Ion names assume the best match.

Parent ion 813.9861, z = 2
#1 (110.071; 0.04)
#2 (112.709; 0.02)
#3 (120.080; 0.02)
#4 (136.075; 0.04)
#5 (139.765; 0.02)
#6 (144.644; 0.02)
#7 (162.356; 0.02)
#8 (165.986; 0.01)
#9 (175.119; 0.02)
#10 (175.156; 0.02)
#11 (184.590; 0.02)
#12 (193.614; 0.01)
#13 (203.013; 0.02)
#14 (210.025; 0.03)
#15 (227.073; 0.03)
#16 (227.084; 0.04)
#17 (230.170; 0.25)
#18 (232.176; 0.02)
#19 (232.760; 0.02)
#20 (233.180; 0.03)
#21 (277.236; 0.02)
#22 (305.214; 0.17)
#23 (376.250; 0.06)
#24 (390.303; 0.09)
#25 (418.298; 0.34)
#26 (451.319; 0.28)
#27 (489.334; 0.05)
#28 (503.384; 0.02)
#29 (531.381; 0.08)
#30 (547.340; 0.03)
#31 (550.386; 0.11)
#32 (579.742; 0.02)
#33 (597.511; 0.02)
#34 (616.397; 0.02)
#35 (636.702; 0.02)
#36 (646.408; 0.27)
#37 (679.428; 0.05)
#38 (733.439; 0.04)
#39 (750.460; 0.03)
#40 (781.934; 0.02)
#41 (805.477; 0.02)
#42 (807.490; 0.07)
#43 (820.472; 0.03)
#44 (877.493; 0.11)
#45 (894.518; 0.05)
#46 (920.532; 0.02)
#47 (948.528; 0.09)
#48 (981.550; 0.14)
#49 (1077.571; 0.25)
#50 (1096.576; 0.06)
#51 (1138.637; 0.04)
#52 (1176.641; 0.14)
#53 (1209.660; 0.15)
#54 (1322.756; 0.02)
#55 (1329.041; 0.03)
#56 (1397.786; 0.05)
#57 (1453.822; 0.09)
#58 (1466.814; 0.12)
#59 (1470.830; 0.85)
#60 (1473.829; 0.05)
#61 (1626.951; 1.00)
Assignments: 305.214 cleaved tag | 390.303 a(1) | 418.298 b(1) | 451.319 y(1) | 503.384 a(2) | 531.381 b(2) | 550.386 y(2) | 646.408 b(3) | 679.428 y(3) | 733.439 b(4) | 750.460 y(4) | 807.490 y(5) | 820.472 b(5) | 877.493 b(6) | 894.518 y(6) | 920.532 a(7) | 948.528 b(7) | 981.550 y(7) | 1077.571 b(8) | 1096.576 y(8) | 1176.641 b(9) | 1209.660 y(9) | 1626.951 parent
What it could be:
1. [+304.2071]-LLDSSGAEVK[+304.2071] (prob. 90%)
Elemental formula: C59[13C]14H125N13[15N]4O23
Calculated mass: 1625.9485 Da
Mass error: +5.6 ppm
Matched intensity: 62%
Bond coverage: 9 of 9
Observed mass: 1625.958 Da
Order taken from the database: none

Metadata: Enzyme used for proteolysis: trypsin. Mass spectrometer: Orbitrap Exploris 480. The software merged each recognised isotope cluster into one peak at charge 1.